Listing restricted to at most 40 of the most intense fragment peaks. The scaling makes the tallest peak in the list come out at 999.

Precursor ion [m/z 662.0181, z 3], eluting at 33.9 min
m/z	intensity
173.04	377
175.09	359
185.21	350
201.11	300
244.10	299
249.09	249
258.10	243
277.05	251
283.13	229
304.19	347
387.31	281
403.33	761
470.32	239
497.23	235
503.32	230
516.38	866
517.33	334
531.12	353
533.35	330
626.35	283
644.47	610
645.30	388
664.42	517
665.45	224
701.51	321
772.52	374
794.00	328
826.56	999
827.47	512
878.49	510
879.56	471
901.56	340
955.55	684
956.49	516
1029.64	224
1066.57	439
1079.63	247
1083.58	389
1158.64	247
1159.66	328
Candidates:
1. KVTTTIGAEQEYFLVER [0.99]
PTMs: none; Chemical formula: C89H142N22O29; Precursor mass error: +0.6 ppm; Bonds covered: 10 of 16; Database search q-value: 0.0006; Measured neutral mass: 1983.032 Da; Stretches of unproven order: K1-I6, Y12-F13
Annotation: 175.09 [y1], 304.19 [y2], 403.33 [y3], 516.38 [y4], 826.56 [y6], 955.55 [y7], 1083.58 [y8], 644.47 [b6], 701.51 [b7], 772.52 [b8], 901.56 [b9], 1029.64 [b10], 1158.64 [b11], 626.35 [b6-H2O], 503.32 [a5], 517.33 [y4 13C], 827.47 [y6 13C], 956.49 [y7 13C]

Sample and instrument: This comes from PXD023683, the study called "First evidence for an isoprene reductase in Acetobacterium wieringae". Recorded for this sample: organism: enrichment culture (Acetobacterium wieringae and Comamonas sp.); material: cells; medium: H2/bicarbonate minimal medium; treatment: no isoprene; time: 10 days. Digestion protease: trypsin. Peptides were fragmented with HCD and the spectra were recorded on Orbitrap Fusion Lumos. Low-resolution MS/MS; allow 0.5 m/z on fragment masses.